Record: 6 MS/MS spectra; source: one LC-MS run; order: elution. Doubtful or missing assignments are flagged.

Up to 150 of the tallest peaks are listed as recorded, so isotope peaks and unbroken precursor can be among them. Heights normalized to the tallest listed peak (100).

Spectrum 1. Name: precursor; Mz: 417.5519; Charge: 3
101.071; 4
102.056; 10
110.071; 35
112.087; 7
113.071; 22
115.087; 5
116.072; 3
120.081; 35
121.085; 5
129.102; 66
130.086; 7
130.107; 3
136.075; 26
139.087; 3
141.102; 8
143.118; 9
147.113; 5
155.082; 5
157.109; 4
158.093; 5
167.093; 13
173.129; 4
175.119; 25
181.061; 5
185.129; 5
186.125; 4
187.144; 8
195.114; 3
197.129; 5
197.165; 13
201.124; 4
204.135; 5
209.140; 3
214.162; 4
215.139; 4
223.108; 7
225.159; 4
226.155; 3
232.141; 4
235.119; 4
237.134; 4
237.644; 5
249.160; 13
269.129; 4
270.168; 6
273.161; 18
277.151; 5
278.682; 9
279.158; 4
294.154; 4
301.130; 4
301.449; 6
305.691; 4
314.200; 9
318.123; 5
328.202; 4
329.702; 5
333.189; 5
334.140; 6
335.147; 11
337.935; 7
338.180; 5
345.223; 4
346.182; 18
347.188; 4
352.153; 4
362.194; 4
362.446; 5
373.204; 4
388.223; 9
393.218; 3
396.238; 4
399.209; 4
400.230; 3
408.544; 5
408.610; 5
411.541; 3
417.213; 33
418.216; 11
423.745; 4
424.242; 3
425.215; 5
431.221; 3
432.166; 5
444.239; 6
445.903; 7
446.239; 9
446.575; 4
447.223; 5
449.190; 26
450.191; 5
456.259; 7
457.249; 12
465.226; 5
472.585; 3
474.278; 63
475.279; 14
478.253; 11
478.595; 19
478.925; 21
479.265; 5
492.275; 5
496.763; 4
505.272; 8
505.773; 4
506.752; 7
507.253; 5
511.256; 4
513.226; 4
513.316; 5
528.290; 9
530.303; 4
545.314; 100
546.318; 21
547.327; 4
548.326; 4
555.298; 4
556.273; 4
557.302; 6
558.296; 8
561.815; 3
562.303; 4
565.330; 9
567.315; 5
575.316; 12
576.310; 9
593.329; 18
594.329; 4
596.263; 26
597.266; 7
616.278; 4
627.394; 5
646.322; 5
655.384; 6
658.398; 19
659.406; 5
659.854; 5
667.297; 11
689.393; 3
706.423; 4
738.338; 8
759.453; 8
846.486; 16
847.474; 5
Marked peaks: 120.081: immonium F, 596.263: y4, 449.190: y3, 175.119: y1, 335.147: y2, 667.297: y5, 102.056: immonium E, 738.338: y6, 112.087: immonium R-NH3, 597.266: y4 iso1, 655.384: b6, 567.315: b5-NH3, 121.085: immonium F iso1, 450.191: y3 iso1, 158.093: y1-NH3, 627.394: a6, 513.316: b4, 432.166: y3-NH3, 318.123: y2-NH3, 157.109: y1-H2O, 328.202: b6^2, 411.541: precursor-H2O^3, 393.218: b7-NH3^2
Suggested sequence: RKVEAAFNC[Carbamidomethyl]R, fairly high
Source protein: Thimet oligopeptidase (THOP1, A0A9L0S214)

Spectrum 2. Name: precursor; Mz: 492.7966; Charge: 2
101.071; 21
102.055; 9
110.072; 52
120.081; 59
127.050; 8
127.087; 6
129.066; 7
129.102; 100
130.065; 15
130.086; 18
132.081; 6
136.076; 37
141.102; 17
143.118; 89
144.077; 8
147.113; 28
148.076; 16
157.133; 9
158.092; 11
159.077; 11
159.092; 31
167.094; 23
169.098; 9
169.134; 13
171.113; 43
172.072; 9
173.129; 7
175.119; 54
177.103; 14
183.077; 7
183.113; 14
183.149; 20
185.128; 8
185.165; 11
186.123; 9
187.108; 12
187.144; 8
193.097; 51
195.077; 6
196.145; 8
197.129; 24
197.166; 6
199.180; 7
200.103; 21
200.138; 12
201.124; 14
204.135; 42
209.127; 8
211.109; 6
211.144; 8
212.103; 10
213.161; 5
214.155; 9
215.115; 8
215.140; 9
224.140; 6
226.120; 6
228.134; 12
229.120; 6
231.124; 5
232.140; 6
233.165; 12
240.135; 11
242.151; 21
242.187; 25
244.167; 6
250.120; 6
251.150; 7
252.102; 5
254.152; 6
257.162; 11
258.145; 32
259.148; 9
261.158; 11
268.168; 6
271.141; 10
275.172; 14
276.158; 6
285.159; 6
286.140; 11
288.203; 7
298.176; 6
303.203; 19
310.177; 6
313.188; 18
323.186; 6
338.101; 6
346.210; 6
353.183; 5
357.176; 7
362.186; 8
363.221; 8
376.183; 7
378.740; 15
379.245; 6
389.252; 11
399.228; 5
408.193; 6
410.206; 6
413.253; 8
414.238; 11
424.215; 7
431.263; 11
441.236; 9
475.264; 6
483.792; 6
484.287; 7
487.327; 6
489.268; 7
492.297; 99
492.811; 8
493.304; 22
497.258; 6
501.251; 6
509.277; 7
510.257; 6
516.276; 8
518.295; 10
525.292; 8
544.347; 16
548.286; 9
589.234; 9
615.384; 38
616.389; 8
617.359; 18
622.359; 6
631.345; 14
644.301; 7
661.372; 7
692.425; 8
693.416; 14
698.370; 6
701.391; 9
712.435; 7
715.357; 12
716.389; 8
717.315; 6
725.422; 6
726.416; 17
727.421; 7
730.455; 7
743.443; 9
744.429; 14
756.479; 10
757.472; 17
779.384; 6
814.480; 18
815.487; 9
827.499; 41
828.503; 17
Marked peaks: 143.118: a2, 175.119: y1, 171.113: b2, 615.384: y5, 242.151: b3, 200.103: internal AAG, 814.480: y8, 313.188: b4, 726.416: y7-NH3, 544.347: y4, 158.092: y1-NH3, 271.141: internal AAGA, 743.443: y7, 214.155: a3, 815.487: y8 iso1, 616.389: y5 iso1, 484.287: precursor-NH3^2, 727.421: y7-NH3 iso1, 487.327: y3, 483.792: precursor-H2O^2, 224.140: b3-H2O, 399.228: y8-NH3^2
Suggested sequence: GLAAGAGRRR, medium

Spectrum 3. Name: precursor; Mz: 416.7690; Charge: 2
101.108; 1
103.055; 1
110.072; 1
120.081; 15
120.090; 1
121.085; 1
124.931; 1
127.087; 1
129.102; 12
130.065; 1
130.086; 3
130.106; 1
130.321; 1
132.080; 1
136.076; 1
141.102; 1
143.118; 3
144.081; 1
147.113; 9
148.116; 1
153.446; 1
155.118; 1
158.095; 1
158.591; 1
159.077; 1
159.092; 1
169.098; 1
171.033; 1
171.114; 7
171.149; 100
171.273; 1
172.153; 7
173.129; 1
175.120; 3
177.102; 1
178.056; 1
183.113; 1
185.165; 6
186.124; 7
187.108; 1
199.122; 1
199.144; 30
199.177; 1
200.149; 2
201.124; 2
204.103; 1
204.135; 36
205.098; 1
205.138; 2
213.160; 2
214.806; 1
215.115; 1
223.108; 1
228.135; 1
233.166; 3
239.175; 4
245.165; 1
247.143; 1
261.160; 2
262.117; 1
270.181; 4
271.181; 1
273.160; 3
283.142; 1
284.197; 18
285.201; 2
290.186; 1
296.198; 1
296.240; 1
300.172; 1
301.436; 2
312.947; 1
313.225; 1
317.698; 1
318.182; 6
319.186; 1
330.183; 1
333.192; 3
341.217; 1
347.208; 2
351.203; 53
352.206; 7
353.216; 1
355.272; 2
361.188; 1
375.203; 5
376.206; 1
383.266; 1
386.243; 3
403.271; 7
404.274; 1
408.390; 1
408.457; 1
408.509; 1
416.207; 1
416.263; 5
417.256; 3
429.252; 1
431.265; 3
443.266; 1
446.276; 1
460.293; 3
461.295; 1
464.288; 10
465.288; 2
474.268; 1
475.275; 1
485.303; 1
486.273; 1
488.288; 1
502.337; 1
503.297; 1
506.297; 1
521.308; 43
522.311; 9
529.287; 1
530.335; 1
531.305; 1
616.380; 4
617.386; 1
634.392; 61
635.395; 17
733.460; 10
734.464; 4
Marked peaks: 171.149: a2, 634.392: y6, 351.203: y3, 521.308: y5, 204.135: y2, 199.144: b2, 284.197: internal IGL, 635.395: y6 iso1, 120.081: immonium F, 129.102: y1-H2O, 464.288: y4, 733.460: y7, 147.113: y1, 522.311: y5 iso1, 172.153: a2 iso1, 171.114: internal IG, 186.124: y2-H2O, 352.206: y3 iso1, 318.182: internal GLF, 185.165: internal VI-CO, 375.203: internal GLFG, 734.464: y7 iso1, 270.181: internal VIG, 130.086: y1-NH3, 333.192: y3-H2O, 143.118: internal IG-CO, 431.265: internal IGLF, 200.149: b2 iso1, 205.138: y2 iso1, 213.160: internal VI, 285.201: internal IGL iso1, 465.288: y4 iso1, 261.160: y5^2, 187.108: y2-NH3, 383.266: internal VIGL, 205.098: internal FG, 177.102: internal FG-CO, 376.206: internal GLFG iso1, 121.085: immonium F iso1, 130.106: y1-H2O iso1, 319.186: internal GLF iso1, 101.108: immonium K, 317.698: y6^2, 446.276: y4-H2O, 148.116: y1 iso1
Suggested sequence: VVIGLFGK, high
Source protein: Peptidyl-prolyl cis-trans isomerase B (PPIB, F6X2E1)

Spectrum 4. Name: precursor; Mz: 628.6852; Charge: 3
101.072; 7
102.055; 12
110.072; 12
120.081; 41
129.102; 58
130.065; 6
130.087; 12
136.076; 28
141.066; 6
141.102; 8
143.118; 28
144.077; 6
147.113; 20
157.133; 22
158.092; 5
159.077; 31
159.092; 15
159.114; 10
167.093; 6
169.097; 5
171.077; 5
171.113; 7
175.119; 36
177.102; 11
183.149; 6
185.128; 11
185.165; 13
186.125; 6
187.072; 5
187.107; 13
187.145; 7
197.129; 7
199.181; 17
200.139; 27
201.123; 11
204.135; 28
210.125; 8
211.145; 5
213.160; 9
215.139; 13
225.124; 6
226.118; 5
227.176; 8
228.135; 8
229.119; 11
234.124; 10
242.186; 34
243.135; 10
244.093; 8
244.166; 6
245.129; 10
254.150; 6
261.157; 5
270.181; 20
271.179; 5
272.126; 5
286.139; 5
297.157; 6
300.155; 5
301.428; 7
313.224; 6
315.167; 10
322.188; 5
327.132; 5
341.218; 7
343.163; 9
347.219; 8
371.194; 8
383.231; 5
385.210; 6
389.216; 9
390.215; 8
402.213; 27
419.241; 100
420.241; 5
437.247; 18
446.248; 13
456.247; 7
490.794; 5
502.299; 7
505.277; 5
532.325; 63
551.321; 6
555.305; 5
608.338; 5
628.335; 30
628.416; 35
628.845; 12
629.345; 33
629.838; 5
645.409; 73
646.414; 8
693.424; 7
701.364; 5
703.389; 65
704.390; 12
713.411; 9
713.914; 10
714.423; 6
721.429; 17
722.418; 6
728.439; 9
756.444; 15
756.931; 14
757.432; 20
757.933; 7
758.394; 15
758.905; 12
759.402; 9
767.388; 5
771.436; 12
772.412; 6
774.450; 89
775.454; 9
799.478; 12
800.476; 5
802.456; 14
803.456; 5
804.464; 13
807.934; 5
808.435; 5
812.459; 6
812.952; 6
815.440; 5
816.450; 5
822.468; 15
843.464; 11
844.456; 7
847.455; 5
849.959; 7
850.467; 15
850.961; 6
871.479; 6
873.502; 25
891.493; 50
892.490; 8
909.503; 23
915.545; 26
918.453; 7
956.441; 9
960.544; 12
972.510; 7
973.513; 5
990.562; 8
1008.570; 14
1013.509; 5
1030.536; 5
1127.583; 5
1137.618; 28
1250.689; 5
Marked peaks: nothing assigned
Suggested sequence: no confident match

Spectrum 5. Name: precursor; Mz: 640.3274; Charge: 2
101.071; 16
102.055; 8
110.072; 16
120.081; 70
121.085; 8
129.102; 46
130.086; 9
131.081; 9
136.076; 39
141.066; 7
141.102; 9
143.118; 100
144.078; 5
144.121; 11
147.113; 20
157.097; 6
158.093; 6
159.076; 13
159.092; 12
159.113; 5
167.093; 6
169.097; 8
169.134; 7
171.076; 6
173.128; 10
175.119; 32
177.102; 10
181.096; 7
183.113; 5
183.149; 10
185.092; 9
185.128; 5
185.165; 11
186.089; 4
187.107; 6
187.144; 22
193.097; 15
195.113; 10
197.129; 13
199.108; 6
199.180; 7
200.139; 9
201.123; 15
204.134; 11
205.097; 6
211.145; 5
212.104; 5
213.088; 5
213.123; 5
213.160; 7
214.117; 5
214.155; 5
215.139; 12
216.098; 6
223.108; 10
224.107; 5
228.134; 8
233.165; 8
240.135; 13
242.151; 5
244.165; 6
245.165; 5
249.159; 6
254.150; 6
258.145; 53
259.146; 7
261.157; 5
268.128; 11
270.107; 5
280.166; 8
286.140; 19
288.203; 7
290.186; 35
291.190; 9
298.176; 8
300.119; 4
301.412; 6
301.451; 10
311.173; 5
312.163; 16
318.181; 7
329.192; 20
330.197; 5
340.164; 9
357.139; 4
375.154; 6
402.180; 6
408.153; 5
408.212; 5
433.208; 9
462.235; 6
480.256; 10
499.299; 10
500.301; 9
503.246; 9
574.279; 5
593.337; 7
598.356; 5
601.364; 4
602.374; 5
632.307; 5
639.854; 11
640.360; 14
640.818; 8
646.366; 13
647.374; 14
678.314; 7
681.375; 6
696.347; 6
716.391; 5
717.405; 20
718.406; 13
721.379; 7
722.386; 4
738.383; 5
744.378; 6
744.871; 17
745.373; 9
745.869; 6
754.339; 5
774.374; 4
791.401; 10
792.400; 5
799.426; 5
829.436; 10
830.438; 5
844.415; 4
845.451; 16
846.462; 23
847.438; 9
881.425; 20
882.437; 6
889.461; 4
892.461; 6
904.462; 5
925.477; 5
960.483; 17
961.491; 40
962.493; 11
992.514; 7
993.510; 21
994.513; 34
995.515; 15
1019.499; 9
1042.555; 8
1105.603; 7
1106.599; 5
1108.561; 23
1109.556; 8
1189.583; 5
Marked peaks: nothing assigned
Suggested sequence: no peptide assigned

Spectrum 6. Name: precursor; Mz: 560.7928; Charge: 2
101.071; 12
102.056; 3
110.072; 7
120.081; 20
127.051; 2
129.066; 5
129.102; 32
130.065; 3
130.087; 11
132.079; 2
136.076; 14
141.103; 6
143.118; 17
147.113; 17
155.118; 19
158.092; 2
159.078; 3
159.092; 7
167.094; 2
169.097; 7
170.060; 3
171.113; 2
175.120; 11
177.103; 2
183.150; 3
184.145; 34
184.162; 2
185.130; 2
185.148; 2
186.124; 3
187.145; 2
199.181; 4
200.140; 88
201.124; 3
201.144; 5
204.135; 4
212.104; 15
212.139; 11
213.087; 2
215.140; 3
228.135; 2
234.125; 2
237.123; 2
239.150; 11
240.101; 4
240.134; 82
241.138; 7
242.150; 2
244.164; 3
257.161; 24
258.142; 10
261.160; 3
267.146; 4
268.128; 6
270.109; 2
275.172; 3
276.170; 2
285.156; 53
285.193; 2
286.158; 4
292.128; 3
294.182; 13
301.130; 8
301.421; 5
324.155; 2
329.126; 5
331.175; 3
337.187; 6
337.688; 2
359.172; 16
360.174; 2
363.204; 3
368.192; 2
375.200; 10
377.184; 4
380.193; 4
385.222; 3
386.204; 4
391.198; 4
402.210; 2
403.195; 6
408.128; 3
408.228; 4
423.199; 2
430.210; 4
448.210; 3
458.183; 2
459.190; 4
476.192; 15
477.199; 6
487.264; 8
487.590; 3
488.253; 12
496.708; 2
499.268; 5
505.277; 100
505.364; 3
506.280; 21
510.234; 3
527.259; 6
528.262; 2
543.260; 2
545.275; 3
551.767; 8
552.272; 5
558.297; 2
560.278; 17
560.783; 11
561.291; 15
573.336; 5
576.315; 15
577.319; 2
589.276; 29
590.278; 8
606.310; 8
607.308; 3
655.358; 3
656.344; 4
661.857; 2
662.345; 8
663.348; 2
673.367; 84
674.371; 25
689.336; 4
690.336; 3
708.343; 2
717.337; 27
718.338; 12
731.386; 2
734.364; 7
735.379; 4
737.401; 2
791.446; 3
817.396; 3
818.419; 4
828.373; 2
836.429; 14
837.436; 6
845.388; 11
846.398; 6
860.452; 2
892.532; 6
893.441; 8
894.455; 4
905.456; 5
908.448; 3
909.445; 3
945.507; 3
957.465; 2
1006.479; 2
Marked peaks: nothing assigned
Suggested sequence: not identified

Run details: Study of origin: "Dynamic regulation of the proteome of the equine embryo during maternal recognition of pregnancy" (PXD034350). Organism(s): Equus caballus. The study examines how the proteome and transcriptome of the equine embryo change during maternal recognition of pregnancy. Embryos were collected by uterine flushing from mares on days 10 to 13 after ovulation, and proteins were compared mainly between small (≤5 mm) and large (≥7 mm) embryos. The digesting enzyme was trypsin. How were the spectra acquired? On Q Exactive HF, using HCD.